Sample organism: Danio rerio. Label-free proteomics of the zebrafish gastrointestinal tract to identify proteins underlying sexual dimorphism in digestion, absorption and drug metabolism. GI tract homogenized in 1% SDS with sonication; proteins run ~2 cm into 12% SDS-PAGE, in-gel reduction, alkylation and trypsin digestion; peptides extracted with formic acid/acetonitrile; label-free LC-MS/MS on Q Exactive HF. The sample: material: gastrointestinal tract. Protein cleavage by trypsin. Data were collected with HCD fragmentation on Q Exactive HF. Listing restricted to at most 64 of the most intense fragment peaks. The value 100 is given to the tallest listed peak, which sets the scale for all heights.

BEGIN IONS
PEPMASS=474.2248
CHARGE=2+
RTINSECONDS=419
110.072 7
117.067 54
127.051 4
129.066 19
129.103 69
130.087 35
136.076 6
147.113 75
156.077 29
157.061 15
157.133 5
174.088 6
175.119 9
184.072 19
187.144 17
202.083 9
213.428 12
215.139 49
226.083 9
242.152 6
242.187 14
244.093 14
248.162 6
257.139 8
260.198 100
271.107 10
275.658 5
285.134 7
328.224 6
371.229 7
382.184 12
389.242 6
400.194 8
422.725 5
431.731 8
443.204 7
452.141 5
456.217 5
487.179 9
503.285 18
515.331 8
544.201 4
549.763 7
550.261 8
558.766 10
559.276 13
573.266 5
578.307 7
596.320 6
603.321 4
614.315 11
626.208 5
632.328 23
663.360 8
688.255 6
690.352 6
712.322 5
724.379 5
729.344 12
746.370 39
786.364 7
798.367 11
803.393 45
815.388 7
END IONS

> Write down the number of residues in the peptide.
It has 8 residues.

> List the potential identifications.
[+57.0215]-SGNENELK (highly likely, 90%)

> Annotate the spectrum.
{"a1": 117.07, "y1-H2O": 129.10, "y1-NH3": 130.09, "y1": 147.11, "a2": 174.09, "b2-H2O": 184.07, "b2": 202.08, "int(NE-H2O)": 226.08, "y2-H2O": 242.19, "int(NE)": 244.09, "y2": 260.20, "y3-H2O": 371.23, "y3": 389.24, "int(NENE)": 487.18, "y4": 503.29, "y5-H2O": 614.32, "y5": 632.33, "b6": 688.26, "y6-NH3": 729.34, "y6": 746.37, "y7-NH3": 786.36, "y7": 803.39}

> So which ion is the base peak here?
m/z 260.198 corresponds to y2, i.e. the last 2 residues (LK), charge 1+.